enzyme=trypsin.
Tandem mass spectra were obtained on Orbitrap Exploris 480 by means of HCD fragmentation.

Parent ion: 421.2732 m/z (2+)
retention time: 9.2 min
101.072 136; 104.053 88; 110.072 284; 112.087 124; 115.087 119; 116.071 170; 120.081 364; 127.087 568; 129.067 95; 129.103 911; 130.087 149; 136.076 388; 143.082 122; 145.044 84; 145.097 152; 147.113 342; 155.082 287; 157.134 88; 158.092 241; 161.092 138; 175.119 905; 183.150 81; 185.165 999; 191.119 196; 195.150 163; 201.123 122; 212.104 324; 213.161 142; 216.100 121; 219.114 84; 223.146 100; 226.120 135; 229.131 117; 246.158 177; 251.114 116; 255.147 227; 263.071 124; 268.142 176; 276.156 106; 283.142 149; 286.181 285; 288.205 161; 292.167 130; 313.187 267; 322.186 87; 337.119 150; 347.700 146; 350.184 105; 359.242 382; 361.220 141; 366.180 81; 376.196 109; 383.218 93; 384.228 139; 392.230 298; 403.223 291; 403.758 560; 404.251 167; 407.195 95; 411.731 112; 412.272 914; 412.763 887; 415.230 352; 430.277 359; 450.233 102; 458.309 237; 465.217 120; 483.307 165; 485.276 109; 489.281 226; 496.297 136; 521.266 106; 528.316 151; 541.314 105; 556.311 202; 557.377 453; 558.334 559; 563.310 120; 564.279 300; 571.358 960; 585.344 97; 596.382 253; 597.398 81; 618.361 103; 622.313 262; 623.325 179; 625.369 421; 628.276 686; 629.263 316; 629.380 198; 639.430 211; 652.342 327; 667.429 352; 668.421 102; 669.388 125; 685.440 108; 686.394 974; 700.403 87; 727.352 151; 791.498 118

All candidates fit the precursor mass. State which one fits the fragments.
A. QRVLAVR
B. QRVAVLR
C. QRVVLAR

Answer: C, QRVVLAR. Per candidate, the matched b and y ions number 5 for A, 6 for B and 9 for C.

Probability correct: 0.95
Identified fragments:
101.072  a1
112.087  Imm-R-NH3
158.092  y1-NH3
175.119  y1
229.131  y2-NH3
246.158  y2
268.142  b2-NH3
359.242  y3
384.228  b3
412.272  parent-H2O++
412.763  parent-NH3++
458.309  y4
483.307  b4
557.377  y5
596.382  b5
639.430  a6
667.429  b6